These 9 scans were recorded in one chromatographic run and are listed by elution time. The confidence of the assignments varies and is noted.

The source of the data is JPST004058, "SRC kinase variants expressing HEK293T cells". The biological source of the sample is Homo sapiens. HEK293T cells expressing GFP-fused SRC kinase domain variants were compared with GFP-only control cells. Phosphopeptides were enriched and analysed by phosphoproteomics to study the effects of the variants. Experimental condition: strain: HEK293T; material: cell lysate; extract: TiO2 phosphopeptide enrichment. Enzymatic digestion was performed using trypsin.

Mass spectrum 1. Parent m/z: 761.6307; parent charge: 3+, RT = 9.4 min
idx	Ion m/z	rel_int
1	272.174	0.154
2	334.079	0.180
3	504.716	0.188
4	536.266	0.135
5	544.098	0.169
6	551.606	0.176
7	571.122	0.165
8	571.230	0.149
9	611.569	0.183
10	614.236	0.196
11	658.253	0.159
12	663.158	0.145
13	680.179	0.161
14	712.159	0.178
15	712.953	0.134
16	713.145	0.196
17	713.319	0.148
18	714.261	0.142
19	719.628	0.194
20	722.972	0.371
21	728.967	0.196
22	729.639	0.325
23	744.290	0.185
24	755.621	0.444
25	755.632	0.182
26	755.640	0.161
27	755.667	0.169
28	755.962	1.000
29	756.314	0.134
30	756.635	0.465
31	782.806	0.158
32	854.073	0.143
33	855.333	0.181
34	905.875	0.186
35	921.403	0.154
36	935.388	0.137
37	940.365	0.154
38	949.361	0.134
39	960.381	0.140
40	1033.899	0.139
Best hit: ESEAGTGSSEHEDGEREGS(+79.97)PR (confidence 40%); else ESEAGTGSS(+79.97)EHEDGEREGSPR (confidence 10%)
Assignments, assuming the first: 272.174 y2; 614.236 b7-H2O; 728.967 precursor-H3PO4^3; 755.632 precursor-H2O^3; 755.962 precursor-NH3^3; 782.806 y13^2; 960.381 y18-H2O^2; 1033.899 y19^2

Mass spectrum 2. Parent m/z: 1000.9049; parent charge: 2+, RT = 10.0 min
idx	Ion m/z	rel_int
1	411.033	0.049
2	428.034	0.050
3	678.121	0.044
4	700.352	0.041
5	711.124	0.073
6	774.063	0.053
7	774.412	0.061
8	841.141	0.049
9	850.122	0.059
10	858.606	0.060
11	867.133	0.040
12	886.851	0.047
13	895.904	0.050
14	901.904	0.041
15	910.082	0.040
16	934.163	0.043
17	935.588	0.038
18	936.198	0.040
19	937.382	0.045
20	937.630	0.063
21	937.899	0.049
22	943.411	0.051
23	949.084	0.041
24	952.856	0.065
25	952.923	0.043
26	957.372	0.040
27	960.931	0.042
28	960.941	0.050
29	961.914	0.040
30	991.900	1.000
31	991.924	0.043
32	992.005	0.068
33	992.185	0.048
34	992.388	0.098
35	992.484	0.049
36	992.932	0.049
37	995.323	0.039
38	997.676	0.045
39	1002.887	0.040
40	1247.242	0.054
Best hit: DGKYDLDFKS(+79.97)PTDPS(+79.97)R (confidence 20%); else DGKY(+79.97)DLDFKS(+79.97)PTDPSR (confidence 20%); else DGKYDLDFKS(+79.97)PT(+79.97)DPSR (confidence 10%)
Assignments, assuming the first: 937.382 b8-NH3; 943.411 y15^2; 991.900 precursor-H2O^2; 992.388 precursor-NH3^2

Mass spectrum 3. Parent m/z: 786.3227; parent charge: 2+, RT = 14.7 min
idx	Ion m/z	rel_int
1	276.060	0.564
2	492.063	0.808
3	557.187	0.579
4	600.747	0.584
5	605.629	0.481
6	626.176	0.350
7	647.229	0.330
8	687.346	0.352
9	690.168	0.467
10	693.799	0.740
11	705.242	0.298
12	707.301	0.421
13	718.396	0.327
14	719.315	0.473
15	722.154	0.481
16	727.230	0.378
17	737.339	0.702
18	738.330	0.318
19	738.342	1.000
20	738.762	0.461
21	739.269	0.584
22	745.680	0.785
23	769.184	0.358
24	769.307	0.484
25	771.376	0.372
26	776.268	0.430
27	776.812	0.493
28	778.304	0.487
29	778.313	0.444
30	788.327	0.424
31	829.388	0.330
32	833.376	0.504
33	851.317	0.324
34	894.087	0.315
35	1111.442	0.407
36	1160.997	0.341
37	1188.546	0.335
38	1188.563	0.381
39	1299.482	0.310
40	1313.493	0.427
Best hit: ASQGS(+79.97)DLEQNEASR (confidence 50%); else AS(+79.97)QGSDLEQNEASR (confidence 5%)
Assignments, assuming the first: 626.176 b6; 737.339 precursor-H3PO4^2; 739.269 b7; 833.376 y7

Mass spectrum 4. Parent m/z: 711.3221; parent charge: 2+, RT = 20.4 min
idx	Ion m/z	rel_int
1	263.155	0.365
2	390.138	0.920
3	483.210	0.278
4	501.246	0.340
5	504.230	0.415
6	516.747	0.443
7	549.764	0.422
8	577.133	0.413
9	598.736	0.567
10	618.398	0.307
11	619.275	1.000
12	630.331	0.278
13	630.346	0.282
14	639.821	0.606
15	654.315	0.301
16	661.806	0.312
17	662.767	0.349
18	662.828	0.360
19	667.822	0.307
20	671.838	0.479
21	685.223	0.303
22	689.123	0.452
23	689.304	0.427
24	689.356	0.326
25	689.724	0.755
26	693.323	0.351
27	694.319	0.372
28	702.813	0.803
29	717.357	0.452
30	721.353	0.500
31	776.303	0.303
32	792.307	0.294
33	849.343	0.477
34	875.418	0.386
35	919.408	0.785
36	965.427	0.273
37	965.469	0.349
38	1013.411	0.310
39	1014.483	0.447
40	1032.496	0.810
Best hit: RDSLTGSSDLY(+79.97)K (confidence 90%)
Assignments: 390.138 y2; 516.747 b10^2; 630.331 b6; 689.356 a7; 702.813 precursor-NH3^2; 717.357 b7; 792.307 y6; 849.343 y7; 919.408 b9; 1014.483 b10-H2O; 1032.496 b10

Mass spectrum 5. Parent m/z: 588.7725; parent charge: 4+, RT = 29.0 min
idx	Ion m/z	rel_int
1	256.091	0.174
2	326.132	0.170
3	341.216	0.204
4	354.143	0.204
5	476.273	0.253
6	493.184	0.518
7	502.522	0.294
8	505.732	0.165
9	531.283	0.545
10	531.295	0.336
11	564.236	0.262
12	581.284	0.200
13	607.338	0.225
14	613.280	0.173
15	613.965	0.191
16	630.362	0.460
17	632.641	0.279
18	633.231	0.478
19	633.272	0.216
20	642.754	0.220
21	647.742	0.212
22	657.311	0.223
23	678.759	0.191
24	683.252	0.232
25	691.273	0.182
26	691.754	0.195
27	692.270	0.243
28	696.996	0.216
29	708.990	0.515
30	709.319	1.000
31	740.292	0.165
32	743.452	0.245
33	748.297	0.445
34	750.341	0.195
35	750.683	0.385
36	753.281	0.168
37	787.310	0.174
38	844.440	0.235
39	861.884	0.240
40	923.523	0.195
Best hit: NIDDGTSDRPY(+79.97)SHALVAGIDR (confidence 75%); else NIDDGTS(+79.97)DRPYSHALVAGIDR (confidence 5%)
Assignments, assuming the first: 326.132 b3-NH3; 476.273 y9^2; 531.283 y5; 613.280 y16^3; 630.362 y6; 692.270 b12-H2O^2; 708.990 y19^3; 709.319 y19^3 M+1; 743.452 y7

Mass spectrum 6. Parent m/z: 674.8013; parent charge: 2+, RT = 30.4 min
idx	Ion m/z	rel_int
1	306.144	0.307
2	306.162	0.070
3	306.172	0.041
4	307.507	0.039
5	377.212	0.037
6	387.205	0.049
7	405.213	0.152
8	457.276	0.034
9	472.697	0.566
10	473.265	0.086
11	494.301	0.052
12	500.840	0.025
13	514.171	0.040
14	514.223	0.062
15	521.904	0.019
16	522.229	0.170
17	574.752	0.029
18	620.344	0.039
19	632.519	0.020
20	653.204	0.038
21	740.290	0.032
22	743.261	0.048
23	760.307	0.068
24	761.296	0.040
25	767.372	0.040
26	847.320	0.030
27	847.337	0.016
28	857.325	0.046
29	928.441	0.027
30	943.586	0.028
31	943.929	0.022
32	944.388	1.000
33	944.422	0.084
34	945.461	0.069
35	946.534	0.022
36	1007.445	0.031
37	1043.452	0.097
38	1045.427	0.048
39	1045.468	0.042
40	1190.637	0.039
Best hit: TGFVPSNY(+79.97)VER (confidence 99%)
Assignments: 306.144 b3; 387.205 b4-H2O; 405.213 b4; 472.697 y7^2; 522.229 y8^2; 760.307 y5; 847.337 y6; 944.388 y7; 1043.452 y8; 1045.427 b9

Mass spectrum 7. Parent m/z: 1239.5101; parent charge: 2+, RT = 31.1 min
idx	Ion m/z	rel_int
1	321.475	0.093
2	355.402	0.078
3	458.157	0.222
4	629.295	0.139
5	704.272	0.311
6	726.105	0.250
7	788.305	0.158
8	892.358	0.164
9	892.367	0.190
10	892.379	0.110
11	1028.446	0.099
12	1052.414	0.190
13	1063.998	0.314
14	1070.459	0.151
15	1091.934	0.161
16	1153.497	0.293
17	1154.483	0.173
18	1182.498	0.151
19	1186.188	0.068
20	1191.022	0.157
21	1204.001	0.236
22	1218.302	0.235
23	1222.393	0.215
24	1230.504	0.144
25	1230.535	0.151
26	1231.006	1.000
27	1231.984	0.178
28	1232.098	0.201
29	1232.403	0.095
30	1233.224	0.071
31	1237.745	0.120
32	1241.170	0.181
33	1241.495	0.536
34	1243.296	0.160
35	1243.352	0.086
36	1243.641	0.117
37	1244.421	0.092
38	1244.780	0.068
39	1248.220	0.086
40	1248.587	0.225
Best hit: DGVNKDY(+79.97)EETELISTTANY(+79.97)R (confidence 45%); else DGVNKDYEET(+79.97)ELISTTANY(+79.97)R (confidence 15%)
Assignments, assuming the first: 629.295 b6; 704.272 y5; 788.305 y6-NH3; 892.358 y7; 1153.497 y18^2; 1230.504 precursor-H2O^2; 1230.535 y10-NH3; 1231.006 precursor-NH3^2

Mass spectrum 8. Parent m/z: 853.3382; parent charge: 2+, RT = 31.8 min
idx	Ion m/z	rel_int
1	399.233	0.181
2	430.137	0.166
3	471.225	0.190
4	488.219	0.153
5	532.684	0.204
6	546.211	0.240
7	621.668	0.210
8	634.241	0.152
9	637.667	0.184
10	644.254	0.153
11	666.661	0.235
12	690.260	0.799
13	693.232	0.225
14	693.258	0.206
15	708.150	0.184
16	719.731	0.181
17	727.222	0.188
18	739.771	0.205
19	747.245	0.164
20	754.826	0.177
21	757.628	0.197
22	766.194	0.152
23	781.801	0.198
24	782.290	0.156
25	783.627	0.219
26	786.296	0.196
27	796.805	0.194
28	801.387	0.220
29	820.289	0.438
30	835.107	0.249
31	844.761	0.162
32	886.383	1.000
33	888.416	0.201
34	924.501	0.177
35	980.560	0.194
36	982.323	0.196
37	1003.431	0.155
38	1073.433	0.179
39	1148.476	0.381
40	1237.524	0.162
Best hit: GAVYS(+79.97)FDPVGSY(+79.97)QR (confidence 65%); else GAVY(+79.97)SFDPVGSY(+79.97)QR (confidence 25%)
Assignments, assuming the first: 430.137 VYS(+79.97) internal; 546.211 y3; 690.260 y5; 739.771 y11^2; 820.289 b7; 886.383 y7; 1073.433 b10; 1148.476 y9

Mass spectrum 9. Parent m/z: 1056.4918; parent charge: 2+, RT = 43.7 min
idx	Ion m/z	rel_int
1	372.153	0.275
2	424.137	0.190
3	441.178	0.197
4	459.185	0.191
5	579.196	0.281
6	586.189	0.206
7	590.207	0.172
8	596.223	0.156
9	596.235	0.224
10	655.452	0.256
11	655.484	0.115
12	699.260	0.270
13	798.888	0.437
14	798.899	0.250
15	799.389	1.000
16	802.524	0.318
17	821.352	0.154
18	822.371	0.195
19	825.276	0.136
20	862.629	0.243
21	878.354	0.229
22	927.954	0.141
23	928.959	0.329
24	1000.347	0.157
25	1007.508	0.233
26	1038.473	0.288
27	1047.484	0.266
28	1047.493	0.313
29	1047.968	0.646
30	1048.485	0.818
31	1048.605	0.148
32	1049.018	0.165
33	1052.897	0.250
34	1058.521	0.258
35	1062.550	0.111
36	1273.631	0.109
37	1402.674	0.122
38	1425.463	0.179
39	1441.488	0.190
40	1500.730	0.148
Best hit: QENSGPPENY(+79.97)DFPVVIVK (confidence 90%)
Assignments: 372.153 b3; 441.178 b4-H2O; 459.185 b4; 596.235 b6-NH3; 798.888 y13^2; 821.352 b8-H2O; 927.954 y16^2; 1007.508 precursor-H3PO4^2; 1047.484 precursor-H2O^2; 1047.968 precursor-NH3^2; 1273.631 y10; 1402.674 y11; 1441.488 b12-NH3